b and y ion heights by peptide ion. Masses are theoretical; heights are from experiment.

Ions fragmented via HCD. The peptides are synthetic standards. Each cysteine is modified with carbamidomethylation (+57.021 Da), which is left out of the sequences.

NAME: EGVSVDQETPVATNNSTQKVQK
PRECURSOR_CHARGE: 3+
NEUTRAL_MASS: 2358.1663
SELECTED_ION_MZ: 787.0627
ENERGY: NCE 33
       mass rel_int [%]         ion
===================================
    147.113        16.2          y1
    187.071        68.3          b2
    275.171        28.7          y2
    286.140        25.1          b3
    373.172         8.8          b4
    374.240        23.3          y3
    502.335        21.8          y4
    523.783         3.5       y9 2+
    574.307         9.1      y10 2+
    609.826        20.9      y11 2+
    630.393        12.0          y5
    659.360         6.3      y12 2+
    707.886       100.0      y13 2+
    715.326         2.5          b7
    731.441        12.0          y6
    758.410        35.7      y14 2+
    818.473        21.5          y7
    822.931        11.4      y15 2+
    844.368         2.4          b8
    886.961         7.9      y16 2+
    932.516        20.1          y8
    944.474        38.5      y17 2+
    994.008         6.6      y18 2+
   1037.524        14.9      y19 2+
   1046.559        27.3          y9
   1147.607        41.2         y10
   1218.644        50.4         y11
   1317.712         8.6         y12
   1414.765        72.9         y13
   1515.812         8.3         y14
   1644.855         2.7         y15

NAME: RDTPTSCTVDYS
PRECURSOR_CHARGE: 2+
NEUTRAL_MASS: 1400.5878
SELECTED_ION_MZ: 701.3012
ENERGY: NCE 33
       mass rel_int [%]         ion
===================================
    106.050         2.7          y1
    269.113        33.7          y2
    272.135         5.9          b2
    329.661         1.8       b6 2+
    373.183        19.0          b3
    384.140         2.6          y3
    409.677         1.7       b7 2+
    460.201         3.7       b8 2+
    483.209         1.1          y4
    509.735         0.9       b9 2+
    567.248         1.0      b10 2+
    571.283        22.5          b5
    584.256         0.6          y5
    648.780         0.5      b11 2+
    658.315        23.8          b6
    818.346        20.1          b7
    919.394        28.6          b8
   1018.462        25.4          b9
   1133.489       100.0         b10
   1296.552         1.0         b11

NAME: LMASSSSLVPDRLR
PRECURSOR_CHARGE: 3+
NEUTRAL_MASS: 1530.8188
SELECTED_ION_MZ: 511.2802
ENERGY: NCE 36
       mass rel_int [%]         ion
===================================
    175.119        28.1          y1
    222.656         4.3       y3 2+
    245.132        17.6          b2
    288.203         4.3          y2
    328.696         2.9       y5 2+
    378.230         2.5       y6 2+
    444.304        11.6          y3
    521.804         8.6       y9 2+
    565.320        19.8      y10 2+
    608.836        31.4      y11 2+
    644.354       100.0      y12 2+
    656.384        17.8          y5
    709.875        30.2      y13 2+
    755.452         2.6          y6
    955.568         2.5          y8

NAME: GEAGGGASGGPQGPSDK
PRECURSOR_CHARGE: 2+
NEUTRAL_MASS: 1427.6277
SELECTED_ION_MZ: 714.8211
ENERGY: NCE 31
       mass rel_int [%]         ion
===================================
    147.113        11.7          y1
    187.071        36.5          b2
    258.108        22.7          b3
    446.225        24.7          y4
    500.210        13.7          b7
    503.246        66.9          y5
    557.760        10.1      y13 2+
    586.271        12.6      y14 2+
    587.242        11.2          b8
    621.789        10.6      y15 2+
    728.357        40.8          y7
    785.379        33.8          y8
    842.400        73.8          y9
    929.432       100.0         y10
    983.418        12.5         b13
   1000.469        24.1         y11
   1057.491        30.1         y12
   1114.512        42.9         y13
   1171.534        31.4         y14

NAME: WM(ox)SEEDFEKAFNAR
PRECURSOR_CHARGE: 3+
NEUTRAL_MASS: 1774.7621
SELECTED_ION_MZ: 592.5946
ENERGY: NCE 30
       mass rel_int [%]         ion
===================================
    175.119        10.4          y1
    246.156         1.9          y2
    334.122         8.9          b2
    353.703        12.9       y6 2+
    360.199         8.2          y3
    418.225         1.7       y7 2+
    491.759        20.2       y8 2+
    507.267        29.5          y4
    549.272        16.3       y9 2+
    578.305        53.0          y5
    613.794        22.9      y10 2+
    678.315        17.6      y11 2+
    706.399        26.1          y6
    721.831       100.0      y12 2+
    795.349        45.9      y13 2+
    835.442        12.8          y7
    982.510        10.7          y8
   1097.537         6.4          y9
   1226.580         5.1         y10
   1355.623         1.3         y11

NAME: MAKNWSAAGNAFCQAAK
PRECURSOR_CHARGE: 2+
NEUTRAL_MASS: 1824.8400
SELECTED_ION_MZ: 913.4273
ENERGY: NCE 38
       mass rel_int [%]         ion
===================================
    147.113        58.3          y1
    203.085        17.2          b2
    218.150        36.2          y2
    289.187        61.3          y3
    417.246        32.6          y4
    445.223       100.0          b4
    577.276        71.6          y5
    724.345        77.2          y6
    795.382        32.4          y7
    966.446        28.1          y9
   1108.520        35.6         y11
   1195.552        37.2         y12
   1381.632        20.6         y13

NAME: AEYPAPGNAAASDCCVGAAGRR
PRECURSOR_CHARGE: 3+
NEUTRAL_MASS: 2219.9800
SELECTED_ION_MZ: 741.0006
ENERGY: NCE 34
       mass rel_int [%]         ion
===================================
    175.119        17.3          y1
    201.087        26.1          b2
    503.737        16.8       y9 2+
    604.767         6.5      y11 2+
    640.285         9.8      y12 2+
    675.804        17.3      y13 2+
    711.322        13.0      y14 2+
    768.344         8.2      y15 2+
    796.854        18.2      y16 2+
    845.381       100.0      y17 2+
    880.899        18.9      y18 2+
    929.426        81.7      y19 2+
   1006.467        10.4          y9
   1010.957         6.6      y20 2+

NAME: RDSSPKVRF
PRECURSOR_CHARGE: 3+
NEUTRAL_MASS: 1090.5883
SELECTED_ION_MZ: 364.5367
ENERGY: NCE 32
       mass rel_int [%]         ion
===================================
    166.086         5.0          y1
    223.603         0.5       b4 2+
    272.135        41.5          b2
    322.187        14.5          y2
    323.705        28.5       y5 2+
    336.177         0.6       b6 2+
    359.167        45.9          b3
    367.221         2.0       y6 2+
    385.711         2.2       b7 2+
    410.737         2.6       y7 2+
    421.256        91.9          y3
    446.199       100.0          b4
    468.251         1.3       y8 2+
    543.252         1.7          b5
    549.351        75.4          y4
    646.404        35.6          y5
    671.347         2.6          b6
    733.436         1.4          y6
    770.416         0.9          b7
    820.468         1.1          y7
    935.495         1.1          y8

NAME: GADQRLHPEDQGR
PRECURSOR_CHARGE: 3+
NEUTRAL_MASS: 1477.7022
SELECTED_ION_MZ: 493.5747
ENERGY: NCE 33
       mass rel_int [%]         ion
===================================
    129.066         5.9          b2
    175.119         2.8          y1
    232.140         1.3          y2
    244.093         2.2          b3
    351.164       100.0       y6 2+
    360.199        18.1          y3
    389.701        22.2       b7 2+
    419.694         3.6       y7 2+
    438.228         1.0       b8 2+
    475.226        21.6          y4
    476.236         5.4       y8 2+
    502.749         2.8       b9 2+
    528.253         6.0          b5
    560.263         8.0      b10 2+
    604.269        18.7          y5
    618.316         8.6      y10 2+
    641.337        11.3          b6
    652.803         3.0      b12 2+
    675.829        11.8      y11 2+
    701.321        48.3          y6
    778.395        45.4          b7
    838.380         1.7          y7

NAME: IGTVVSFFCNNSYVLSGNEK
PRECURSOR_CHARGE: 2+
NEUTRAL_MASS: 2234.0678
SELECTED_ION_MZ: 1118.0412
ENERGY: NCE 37
       mass rel_int [%]         ion
===================================
    147.113        10.1          y1
    171.113        27.2          b2
    272.160        69.5          b3
    276.155        14.6          y2
    371.229        17.3          b4
    390.198        15.7          y3
    447.220        43.8          y4
    534.252       100.0          y5
    647.336        85.6          y6
    746.404        37.8          y7
    909.468        15.3          y8
    996.500        16.9          y9
   1110.543         7.8         y10
   1224.585         5.9         y11
   1384.616         7.3         y12
   1531.685         4.9         y13
   1765.785         5.1         y15

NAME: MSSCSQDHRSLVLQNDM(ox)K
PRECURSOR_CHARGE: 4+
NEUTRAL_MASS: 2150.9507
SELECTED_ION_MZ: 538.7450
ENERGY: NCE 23
       mass rel_int [%]         ion
===================================
    147.113         2.6          y1
    219.080         6.3          b2
    294.148         6.4          y2
    326.142         1.9       y5 2+
    382.684         4.2       y6 2+
    430.517         1.3      b11 3+
    463.540         4.0      b12 3+
    501.234         4.6      b13 3+
    523.218        12.6          y4
    532.276         8.7       y9 2+
    543.921         2.0      b14 3+
    616.289         3.9      y15 3+
    620.277         3.8      b16 3+
    645.300        41.0      y16 3+
    651.277         7.1          y5
    669.289         5.8      b17 3+
    674.311       100.0      y17 3+
    694.806        14.2      b12 2+
    751.348        10.2      b13 2+
    764.361         5.0          y6
    800.399         1.5      y13 2+
    815.377         2.2      b14 2+
    843.915         2.8      y14 2+
    863.429         2.0          y7